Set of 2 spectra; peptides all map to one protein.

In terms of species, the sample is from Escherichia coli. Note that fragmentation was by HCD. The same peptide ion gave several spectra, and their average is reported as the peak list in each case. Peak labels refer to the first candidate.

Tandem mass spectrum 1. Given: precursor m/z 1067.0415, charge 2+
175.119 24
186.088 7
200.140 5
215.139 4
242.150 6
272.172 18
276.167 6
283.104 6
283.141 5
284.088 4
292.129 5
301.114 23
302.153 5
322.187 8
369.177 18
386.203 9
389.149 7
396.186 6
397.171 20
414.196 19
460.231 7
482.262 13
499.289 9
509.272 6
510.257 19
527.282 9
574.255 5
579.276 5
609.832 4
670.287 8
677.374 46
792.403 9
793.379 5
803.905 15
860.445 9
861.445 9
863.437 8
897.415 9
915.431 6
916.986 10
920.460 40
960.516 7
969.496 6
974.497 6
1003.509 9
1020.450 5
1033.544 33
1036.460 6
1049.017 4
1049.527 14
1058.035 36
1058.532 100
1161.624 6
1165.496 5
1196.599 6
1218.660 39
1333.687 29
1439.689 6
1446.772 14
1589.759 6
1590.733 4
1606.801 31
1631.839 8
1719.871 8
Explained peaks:
175.12: y1
186.09: b2
242.15: internal-LGA
283.10: b3-H2O
284.09: b3-NH3
301.11: b3
322.19: y2
386.20: a4
389.15: internal-C(cam)LD
396.19: b4-H2O
397.17: b4-NH3
414.20: b4
499.29: a5
509.27: b5-H2O
510.26: b5-NH3
527.28: b5
609.83: y12++
670.29: b6-NH3
677.37: y6
792.40: y7
803.91: y15++
860.45: y16++
863.44: y8
897.42: b8-H2O
915.43: b8
916.99: y17++
920.46: y9
974.50: y18++
1033.54: y10
1058.04: parent-H2O++
1058.53: parent-NH3++
1196.60: b11-NH3
1218.66: y12
1333.69: y13
1439.69: b14-NH3
1446.77: y14
1606.80: y15
1719.87: y16
Match: QGDLIC(cam)LDGKLGADGNALFR, 99%

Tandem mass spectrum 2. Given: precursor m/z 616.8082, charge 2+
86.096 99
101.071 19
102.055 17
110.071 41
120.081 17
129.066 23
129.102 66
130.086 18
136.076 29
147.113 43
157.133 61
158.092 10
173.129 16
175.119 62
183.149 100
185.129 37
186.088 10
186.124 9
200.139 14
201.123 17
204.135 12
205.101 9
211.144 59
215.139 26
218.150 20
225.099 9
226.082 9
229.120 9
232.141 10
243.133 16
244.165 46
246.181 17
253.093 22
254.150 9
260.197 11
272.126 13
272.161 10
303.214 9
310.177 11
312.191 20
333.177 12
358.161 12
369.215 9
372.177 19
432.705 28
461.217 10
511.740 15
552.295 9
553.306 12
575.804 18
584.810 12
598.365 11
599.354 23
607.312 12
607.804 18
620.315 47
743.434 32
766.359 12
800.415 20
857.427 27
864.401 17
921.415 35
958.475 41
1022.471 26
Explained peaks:
86.10: imm. L/I
101.07: imm. Q
136.08: imm. Y
158.09: y1-NH3
175.12: y1
183.15: a2
211.14: b2
232.14: y2
254.15: internal-LTG-H2O
272.16: internal-LTG
312.19: b3
369.22: b4
432.71: y7++
461.22: y8++
511.74: y9++
584.81: parent-CH4SO++
607.80: parent-H2O++
620.32: y5
800.42: y7-CH4SO
857.43: y8-CH4SO
864.40: y7
958.48: y9-CH4SO
1022.47: y9
Match: PLTGPM(ox)PYQGR, 99%

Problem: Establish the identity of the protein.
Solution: Succinate--CoA ligase [ADP-forming] subunit beta (sucC, P0A836).

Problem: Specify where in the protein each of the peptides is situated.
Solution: PLTGPMPYQGR (151-161), QGDLICLDGKLGADGNALFR (206-225).

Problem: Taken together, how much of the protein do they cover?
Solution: The sequence coverage is 31 of 388 residues, equal to 8%.